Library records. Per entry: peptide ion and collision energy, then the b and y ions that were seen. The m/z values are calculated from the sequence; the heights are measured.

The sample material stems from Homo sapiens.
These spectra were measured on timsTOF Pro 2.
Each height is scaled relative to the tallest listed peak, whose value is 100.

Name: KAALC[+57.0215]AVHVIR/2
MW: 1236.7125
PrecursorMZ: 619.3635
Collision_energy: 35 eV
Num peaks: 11
288.203 36 y2
384.261 17 b4
524.330 52 y4
615.328 66 b6
623.399 47 y5
694.436 75 y6
714.397 41 b7
854.466 92 y7
967.551 84 y8
1038.588 36 y9
1109.625 100 y10

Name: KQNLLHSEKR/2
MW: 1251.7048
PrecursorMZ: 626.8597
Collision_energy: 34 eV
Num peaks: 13
303.214 60 y2
371.204 21 b3
432.257 15 y3
484.288 9 b4
519.289 100 y4
597.372 65 b5
656.347 59 y5
769.432 62 y6
882.516 59 y7
950.505 35 b8
996.559 21 y8
1078.600 23 b9
1124.617 20 y9

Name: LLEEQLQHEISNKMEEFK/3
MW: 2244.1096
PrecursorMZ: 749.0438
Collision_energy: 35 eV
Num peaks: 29
294.181 75 y2
356.218 54 b3
406.205 28 y6^2
423.224 58 y3
463.226 60 y7^2
485.261 38 b4
552.266 100 y4
560.785 85 b9^2
563.284 33 y9^2
617.327 8 b10^2
627.805 35 y10^2
683.307 9 y5
696.335 9 y11^2
726.403 10 b6
760.364 62 y12^2
811.402 8 y6
816.906 47 y13^2
880.935 18 y14^2
925.445 41 y7
945.457 17 y15^2
976.475 19 b16^2
1009.978 71 y16^2
1012.477 39 y8
1050.009 52 b17^2
1066.520 31 y17^2
1120.563 18 b9
1125.561 20 y9
1391.662 44 y11
1519.721 8 y12

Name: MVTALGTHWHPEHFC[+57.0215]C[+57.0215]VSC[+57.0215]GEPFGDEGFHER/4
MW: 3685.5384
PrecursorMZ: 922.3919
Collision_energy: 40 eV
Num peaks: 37
304.162 45 y2
323.159 34 y5^2
387.680 15 y6^2
403.201 46 b4
441.220 31 y3
445.194 31 y7^2
473.704 8 y8^2
516.285 23 b5
547.239 12 y9^2
567.779 44 b10^2
588.289 14 y4
595.765 100 y10^2
616.306 42 b11^2
645.310 39 y5
674.354 14 b7
688.797 6 y12^2
774.353 19 y6
812.328 18 y14^2
822.891 11 b14^2
861.862 13 y15^2
889.380 26 y7
902.906 18 b15^2
946.401 13 y8
982.921 44 b16^2
997.492 12 b9
1032.455 20 b17^2
1093.470 6 y9
1095.427 6 y18^2
1134.551 39 b10
1184.498 6 b20^2
1190.522 47 y10
1249.019 12 b21^2
1319.565 6 y11
1371.079 31 b23^2
1376.587 17 y12
1457.104 24 b25^2
1521.625 6 b26^2

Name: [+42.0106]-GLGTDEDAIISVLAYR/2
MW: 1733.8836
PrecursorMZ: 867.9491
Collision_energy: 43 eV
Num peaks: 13
338.182 11 y2
409.219 14 y3
522.303 58 y4
621.372 51 y5
708.404 79 y6
821.488 100 y7
934.572 26 y8
1005.609 80 y9
1120.636 35 y10
1213.595 64 b12
1249.679 49 y11
1364.706 11 y12
1465.753 36 y13

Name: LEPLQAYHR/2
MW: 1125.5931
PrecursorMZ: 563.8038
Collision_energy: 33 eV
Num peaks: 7
312.178 60 y2
475.241 21 y3
546.278 21 y4
581.329 62 b5
674.337 100 y5
787.421 37 y6
884.474 65 y7